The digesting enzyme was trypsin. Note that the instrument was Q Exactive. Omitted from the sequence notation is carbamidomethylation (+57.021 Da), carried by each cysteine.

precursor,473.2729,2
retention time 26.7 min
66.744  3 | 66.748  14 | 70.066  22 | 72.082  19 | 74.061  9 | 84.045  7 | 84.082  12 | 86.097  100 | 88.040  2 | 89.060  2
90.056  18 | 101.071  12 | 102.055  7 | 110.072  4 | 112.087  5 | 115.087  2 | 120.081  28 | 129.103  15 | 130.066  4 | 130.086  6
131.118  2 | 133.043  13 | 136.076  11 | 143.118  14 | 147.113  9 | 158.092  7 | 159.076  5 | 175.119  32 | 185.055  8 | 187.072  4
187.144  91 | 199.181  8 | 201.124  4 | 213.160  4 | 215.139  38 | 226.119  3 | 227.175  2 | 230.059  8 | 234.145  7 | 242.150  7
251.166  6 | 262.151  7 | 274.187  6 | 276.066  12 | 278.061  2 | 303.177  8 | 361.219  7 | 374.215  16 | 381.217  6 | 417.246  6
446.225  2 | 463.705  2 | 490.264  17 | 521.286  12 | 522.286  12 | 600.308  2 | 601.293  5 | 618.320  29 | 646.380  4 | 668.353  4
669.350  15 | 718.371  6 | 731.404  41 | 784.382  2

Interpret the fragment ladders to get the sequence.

Charge 2+ and m/z 473.2729 put the neutral mass of the precursor at 944.531 Da.

The y series is read from the C-terminus and starts from water plus a proton (19.018):
y1 175.119: +156.101 = R
y2 262.151: +87.032 = S
y3 361.219: +99.068 = V
y4 490.264: +129.045 = E
y5 618.320: +128.056 = Q
y6 731.404: +113.084 = L/I
Mass difference, last y ion to MH+: 214.13 = a gap consistent with L/I + T

Together the steps give [214.13]LQEVSR, with each open stretch written as its mass. I and L are not distinguished.

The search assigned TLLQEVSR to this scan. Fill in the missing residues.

Gap 214.13 -> TL (214.132)
Its calculated mass is 944.529 Da, and the precursor gives 944.531.

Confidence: very high
Explained peaks: 72.08 -> imm V | 74.06 -> a1 | 84.05 -> imm E-H2O | 86.10 -> imm L/I | 101.07 -> imm Q | 102.06 -> imm E | 112.09 -> imm R-NH3 | 158.09 -> y1-NH3 | 175.12 -> y1 | 187.14 -> a2 | 199.18 -> LL-CO internal | 215.14 -> b2 | 227.18 -> LL internal | 242.15 -> LQ internal | 262.15 -> y2 | 361.22 -> y3 | 490.26 -> y4 | 600.31 -> y5-H2O | 601.29 -> y5-NH3 | 618.32 -> y5 | 731.40 -> y6